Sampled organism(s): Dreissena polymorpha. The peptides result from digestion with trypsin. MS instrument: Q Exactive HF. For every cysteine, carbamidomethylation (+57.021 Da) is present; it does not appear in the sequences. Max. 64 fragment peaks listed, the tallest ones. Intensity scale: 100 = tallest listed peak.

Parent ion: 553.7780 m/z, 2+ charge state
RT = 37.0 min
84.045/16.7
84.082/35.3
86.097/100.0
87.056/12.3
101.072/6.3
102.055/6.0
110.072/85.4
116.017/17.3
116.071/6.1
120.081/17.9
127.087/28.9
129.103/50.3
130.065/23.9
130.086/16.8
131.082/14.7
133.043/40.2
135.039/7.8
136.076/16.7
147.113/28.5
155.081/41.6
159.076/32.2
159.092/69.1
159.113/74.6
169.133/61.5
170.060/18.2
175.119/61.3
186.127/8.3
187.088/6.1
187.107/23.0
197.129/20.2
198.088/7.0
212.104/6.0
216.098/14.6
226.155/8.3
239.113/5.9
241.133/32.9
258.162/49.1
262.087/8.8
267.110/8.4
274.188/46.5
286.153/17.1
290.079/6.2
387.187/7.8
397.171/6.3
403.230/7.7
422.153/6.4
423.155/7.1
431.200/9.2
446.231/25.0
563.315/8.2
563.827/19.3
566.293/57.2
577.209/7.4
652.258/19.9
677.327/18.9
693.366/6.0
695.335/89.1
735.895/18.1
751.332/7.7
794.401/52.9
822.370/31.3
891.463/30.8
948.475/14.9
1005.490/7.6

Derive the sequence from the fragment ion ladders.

Precursor at m/z 553.7780 and 2+, hence neutral mass 1105.541 Da.

The y-ion series, read from the C-terminus, with a start of 19.018 (water plus a proton):
y1 175.119: +156.101 = R
y2 274.188: +99.069 = V
y3 403.230: +129.042 = E
y4 566.293: +163.063 = Y
y5 695.335: +129.042 = E
y6 794.401: +99.066 = V
y7 891.463: +97.062 = P
y8 948.475: +57.012 = G
y9 1005.490: +57.015 = G
Difference between MH+ and the last y ion: 101.06 = T

b fragments, read from the N-terminus, starting with one proton (1.007):
b2 159.076: +158.069 = a gap (could be A + S, or G + T, in either order)
b3 216.098: +57.022 = G

Assigned peptide TGGPVEYEVR, theoretical mass 1105.540 Da.

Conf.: 99%
Fragment assignments:
m/z 84.045: immonium E-18
m/z 102.055: immonium E
m/z 131.082: a2
m/z 136.076: immonium Y
m/z 159.076: b2
m/z 175.119: y1
m/z 198.088: b3-18
m/z 212.104: internal GGP
m/z 216.098: b3
m/z 274.188: y2
m/z 403.230: y3
m/z 422.153: internal EYE
m/z 446.231: y7^2
m/z 566.293: y4
m/z 677.327: y5-18
m/z 695.335: y5
m/z 794.401: y6
m/z 891.463: y7
m/z 948.475: y8
m/z 1005.490: y9